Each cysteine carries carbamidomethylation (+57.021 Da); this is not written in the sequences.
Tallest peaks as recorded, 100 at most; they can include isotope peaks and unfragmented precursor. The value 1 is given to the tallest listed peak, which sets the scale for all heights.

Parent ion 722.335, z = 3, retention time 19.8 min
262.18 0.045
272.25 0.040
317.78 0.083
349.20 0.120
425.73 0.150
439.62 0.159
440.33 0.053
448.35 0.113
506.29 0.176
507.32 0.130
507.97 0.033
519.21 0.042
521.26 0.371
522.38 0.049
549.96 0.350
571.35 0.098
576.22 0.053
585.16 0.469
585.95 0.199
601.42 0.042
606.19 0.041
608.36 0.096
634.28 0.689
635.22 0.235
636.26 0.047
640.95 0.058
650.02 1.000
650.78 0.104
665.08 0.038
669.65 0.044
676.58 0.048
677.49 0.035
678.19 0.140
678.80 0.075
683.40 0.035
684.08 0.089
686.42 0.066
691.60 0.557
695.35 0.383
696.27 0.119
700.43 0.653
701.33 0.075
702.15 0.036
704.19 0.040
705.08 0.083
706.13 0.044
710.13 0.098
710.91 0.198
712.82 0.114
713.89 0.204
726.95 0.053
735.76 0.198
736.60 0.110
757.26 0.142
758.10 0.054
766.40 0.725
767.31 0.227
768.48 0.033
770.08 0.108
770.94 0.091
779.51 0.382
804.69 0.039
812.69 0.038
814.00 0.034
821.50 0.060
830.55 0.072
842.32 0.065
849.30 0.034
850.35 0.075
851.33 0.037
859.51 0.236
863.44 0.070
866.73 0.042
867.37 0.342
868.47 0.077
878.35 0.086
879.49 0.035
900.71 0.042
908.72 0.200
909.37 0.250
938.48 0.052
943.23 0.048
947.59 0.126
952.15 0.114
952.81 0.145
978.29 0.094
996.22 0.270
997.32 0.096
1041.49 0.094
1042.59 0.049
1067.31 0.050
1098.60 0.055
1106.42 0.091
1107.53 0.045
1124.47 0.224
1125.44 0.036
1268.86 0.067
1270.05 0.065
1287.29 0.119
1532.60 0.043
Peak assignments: 262.18 y2 +SR | 349.20 y3 +S | 448.35 y4 +V | 608.36 y5 +C | 695.35 y6 +S | 867.37 y8 +TA | 1067.31 y10 +AE | 1124.47 y11 +G | 1287.29 y12 +Y | 830.55 y15++ +QPF | 947.59 y17++ +PH | 684.08 y18+++ +R | 272.25 b2 +DR | 506.29 b4 +PH | 634.28 b5 +Q | 317.78 b5++ | 878.35 b7 +PF | 439.62 b7++ | 1041.49 b8 +Y | 521.26 b8++ | 1098.60 b9 +G | 549.96 b9++ | 585.16 b10++ +A | 650.02 b11++ +E | 700.43 b12++ +T | 735.76 b13++ +A | 779.51 b14++ +S | 859.51 b15++ +C | 909.37 b16++ +V | 952.81 b17++ +S | 849.30 y8-H2O | 678.19 y6-NH3 or y18-H2O+++ | 766.40 y7 or y14++ | 996.22 b18++ or y9 | 635.22 b5 13C | 696.27 y6 13C | 868.47 y8 13C | 879.49 b7 13C | 1042.59 b8 13C | 1125.44 y11 13C
Ranking: {"DRPHQPFYGAETASCVSSR": "99%"}
Chemical formula: C91H137N29O31S
Calculated mass: 2163.9756 Da
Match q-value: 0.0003
Protein: Glycoside hydrolase family 2 sugar binding (Amuc_0290, B2UMS6)
Residues: 638-656
Measured neutral mass: 2163.983 Da

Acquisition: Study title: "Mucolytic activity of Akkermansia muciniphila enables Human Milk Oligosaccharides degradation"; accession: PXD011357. The sample comes from Akkermansia muciniphila ATCC BAA-835. Sample details: strain: Muc T (ATCC BAA-835); material: cells; genotype: wild type; medium: basal medium with 0.5% purified mucin; time: 15 h. Protease used: trypsin. Instrument and fragmentation method: LTQ Orbitrap, CID. Low-resolution MS/MS; allow 0.5 m/z on fragment masses.